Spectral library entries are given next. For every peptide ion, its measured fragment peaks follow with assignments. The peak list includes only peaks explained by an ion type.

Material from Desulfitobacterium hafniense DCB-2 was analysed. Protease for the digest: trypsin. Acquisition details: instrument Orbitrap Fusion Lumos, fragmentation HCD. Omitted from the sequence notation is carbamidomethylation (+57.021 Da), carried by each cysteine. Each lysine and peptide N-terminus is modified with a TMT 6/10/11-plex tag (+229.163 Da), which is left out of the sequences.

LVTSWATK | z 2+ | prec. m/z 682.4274
	1021.596 20 (y7)
	1003.585 2 (y7-18)
	988.576 6 (b7)
	970.563 1 (b7-18)
	922.527 29 (y6)
	904.516 3 (y6-18)
	887.527 15 (b6)
	869.519 1 (b6-18)
	859.532 2 (a6)
	821.479 19 (y5)
	816.489 13 (b5)
	803.469 2 (y5-18)
	798.478 7 (b5-18)
	788.494 12 (a5)
	734.446 16 (y4)
	673.422 3 (prec-18(2+))
	630.408 23 (b4)
	612.398 9 (b4-18)
	602.413 6 (a4)
	548.366 25 (y3)
	543.375 19 (b3)
	525.364 3 (b3-18)
	515.380 3 (a3)
	477.328 26 (y2)
	459.317 2 (y2-18)
	446.207 2 (internal-TSWA)
	442.327 30 (b2)
	414.332 8 (a2)
	376.279 25 (y1)
	375.169 1 (internal-TSW)
	357.159 2 (internal-TSW-18)
	345.159 1 (internal-SWA)
	343.257 56 (b1)
	315.262 31 (a1)
	274.121 2 (internal-SW)
	246.126 1 (internal-SW-28)
	230.172 100 (tag ion)
	159.093 6 (imm W)
Chance of being right: 99%

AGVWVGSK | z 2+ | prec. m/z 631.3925
	961.576 14 (y7)
	904.559 2 (y6)
	886.508 5 (b7)
	858.512 4 (a7)
	805.485 33 (y5)
	799.475 9 (b6)
	788.460 2 (y5-17)
	787.475 1 (y5-18)
	742.453 21 (b5)
	714.458 9 (a5)
	643.383 54 (b4)
	622.390 1 (prec-18(2+))
	619.404 38 (y4)
	615.388 25 (a4)
	601.394 1 (y4-18)
	520.335 63 (y3)
	502.324 2 (y3-18)
	463.313 15 (y2)
	457.302 76 (b3)
	445.303 1 (y2-18)
	429.307 54 (a3)
	376.280 19 (y1)
	358.233 64 (b2)
	343.180 5 (internal-GVW)
	330.238 8 (a2)
	301.211 28 (b1)
	286.158 3 (internal-VW)
	273.215 23 (a1)
	258.163 6 (internal-VW-28)
	230.173 100 (tag ion)
	159.093 15 (imm W)
Chance of being right: 99%

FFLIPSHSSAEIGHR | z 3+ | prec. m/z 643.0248
	1177.583 19 (y11)
	1159.572 4 (y11-18)
	1080.530 11 (y10)
	1062.519 3 (y10-18)
	993.497 9 (y9)
	975.484 2 (y9-18)
	934.571 13 (b6)
	916.560 7 (b6-18)
	906.576 3 (a6)
	856.436 61 (y8)
	847.538 1 (b5)
	839.416 5 (y8-17)
	838.426 6 (y8-18)
	769.404 31 (y7)
	752.379 2 (y7-17)
	751.394 2 (y7-18)
	750.484 60 (b4)
	722.489 8 (a4)
	682.371 11 (y6)
	637.399 100 (b3)
	614.849 2 (b9-18(2+) isotope)
	614.347 2 (b9-18(2+))
	611.333 6 (y5)
	609.404 13 (a3)
	594.306 1 (y5-17)
	589.296 3 (y11(2+))
	580.338 2 (b8(2+) isotope)
	580.290 2 (y11-18(2+))
	579.836 1 (b8(2+))
	570.831 1 (b8-18(2+))
	540.769 2 (y10(2+))
	531.764 1 (y10-18(2+))
	527.314 1 (b7-18(2+))
	524.313 65 (b2)
	497.252 6 (y9(2+))
	496.318 9 (a2)
	488.247 6 (y9-18(2+))
	482.289 15 (y4)
	465.262 3 (y4-17)
	409.188 2 (internal-PSHS)
	377.243 22 (b1)
	375.155 2 (internal-SSAE)
	369.204 6 (y3)
	352.177 5 (y3-17)
	349.248 6 (a1)
	322.155 2 (internal-PSH)
	312.182 3 (y2)
	312.134 2 (internal-SHS)
	308.175 1 (internal-IGH)
	304.144 3 (internal-PSH-18)
	295.155 4 (y2-17)
	294.123 1 (internal-SHS-18)
	261.163 1 (internal-FL)
	233.168 1 (internal-FL-28)
	230.173 10 (tag ion)
	225.101 10 (internal-SH)
	207.090 4 (internal-SH-18)
	197.106 3 (internal-SH-28)
	195.090 5 (internal-GH)
	185.094 2 (internal-PS)
	175.121 19 (y1)
	167.095 2 (internal-GH-28)
	158.094 3 (y1-17)
	157.099 3 (internal-PS-28)
	120.082 3 (imm F)
	110.073 52 (imm H)
Chance of being right: 99%

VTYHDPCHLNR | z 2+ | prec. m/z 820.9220
	1312.593 8 (y10)
	911.421 4 (y7)
	845.444 36 (b5)
	796.395 100 (y6)
	779.367 11 (y6-17)
	730.416 6 (b4)
	699.342 3 (y5)
	622.281 2 (internal-PCHLN)
	593.356 8 (b3)
	539.310 4 (y4)
	522.284 4 (y4-17)
	508.239 6 (internal-PCHL)
	430.291 10 (b2)
	416.162 4 (internal-YHD)
	395.153 12 (internal-PCH)
	329.242 7 (b1)
	301.247 7 (a1)
	298.099 3 (internal-CH)
	272.138 3 (y2-17)
	253.095 8 (internal-HD)
	251.152 6 (internal-HL)
	230.172 20 (tag ion)
	223.157 5 (internal-HL-28)
	175.121 5 (y1)
	112.088 1 (imm R-17)
	110.072 12 (imm H)
Chance of being right: 99%